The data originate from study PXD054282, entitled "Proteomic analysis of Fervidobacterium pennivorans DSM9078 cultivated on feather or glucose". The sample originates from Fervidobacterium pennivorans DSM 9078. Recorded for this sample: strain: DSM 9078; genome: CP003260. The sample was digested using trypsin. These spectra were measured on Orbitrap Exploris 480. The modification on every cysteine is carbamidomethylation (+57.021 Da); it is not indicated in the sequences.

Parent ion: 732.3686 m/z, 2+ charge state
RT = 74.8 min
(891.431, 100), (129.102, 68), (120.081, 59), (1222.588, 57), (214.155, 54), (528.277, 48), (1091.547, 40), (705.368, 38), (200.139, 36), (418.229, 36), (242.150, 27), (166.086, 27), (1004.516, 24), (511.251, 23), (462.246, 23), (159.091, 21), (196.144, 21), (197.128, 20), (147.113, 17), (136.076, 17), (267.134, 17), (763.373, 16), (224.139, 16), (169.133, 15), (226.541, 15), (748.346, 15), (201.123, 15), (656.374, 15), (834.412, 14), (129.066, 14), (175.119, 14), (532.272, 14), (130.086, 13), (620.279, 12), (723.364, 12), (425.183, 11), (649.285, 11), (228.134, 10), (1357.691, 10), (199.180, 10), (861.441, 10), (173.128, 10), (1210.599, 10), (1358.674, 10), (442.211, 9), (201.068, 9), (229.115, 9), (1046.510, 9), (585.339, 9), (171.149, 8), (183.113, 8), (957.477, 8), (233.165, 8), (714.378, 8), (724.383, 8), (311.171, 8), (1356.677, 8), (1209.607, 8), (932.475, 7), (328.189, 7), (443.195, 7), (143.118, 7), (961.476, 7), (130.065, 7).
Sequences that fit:
* QIMSIGASVDWTR (confident, 99%)
Error: -0.8 ppm; Share of listed intensity explained: 36%; Bonds covered: 8 of 12; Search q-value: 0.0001; Protein's organism: Fervidobacterium pennivorans
What each peak is:
(891.431, 100) (y8), (129.102, 68) (?), (120.081, 59) (?), (1222.588, 57) (y11), (214.155, 54) (a2), (528.277, 48) (?), (1091.547, 40) (y10), (705.368, 38) (?), (200.139, 36) (?), (418.229, 36) (?), (242.150, 27) (b2), (166.086, 27) (?), (1004.516, 24) (y9), (511.251, 23) (?), (462.246, 23) (y3), (159.091, 21) (imm(W)), (196.144, 21) (?), (197.128, 20) (?), (147.113, 17) (?), (136.076, 17) (?), (267.134, 17) (?), (763.373, 16) (y6), (224.139, 16) (b2-H2O), (169.133, 15) (?), (226.541, 15) (?), (748.346, 15) (?), (201.123, 15) (?), (656.374, 15) (?), (834.412, 14) (y7), (129.066, 14) (?), (175.119, 14) (y1), (532.272, 14) (?), (130.086, 13) (?), (620.279, 12) (?), (723.364, 12) (precursor-H2O++), (425.183, 11) (?), (649.285, 11) (?), (228.134, 10) (?), (1357.691, 10) (?), (199.180, 10) (?), (861.441, 10) (?), (173.128, 10) (?), (1210.599, 10) (?), (1358.674, 10) (?), (442.211, 9) (b4-H2O), (201.068, 9) (?), (229.115, 9) (?), (1046.510, 9) (?), (585.339, 9) (?), (171.149, 8) (?), (183.113, 8) (?), (957.477, 8) (?), (233.165, 8) (?), (714.378, 8) (?), (724.383, 8) (?), (311.171, 8) (?), (1356.677, 8) (?), (1209.607, 8) (?), (932.475, 7) (?), (328.189, 7) (?), (443.195, 7) (b4-NH3), (143.118, 7) (?), (961.476, 7) (?), (130.065, 7) (?).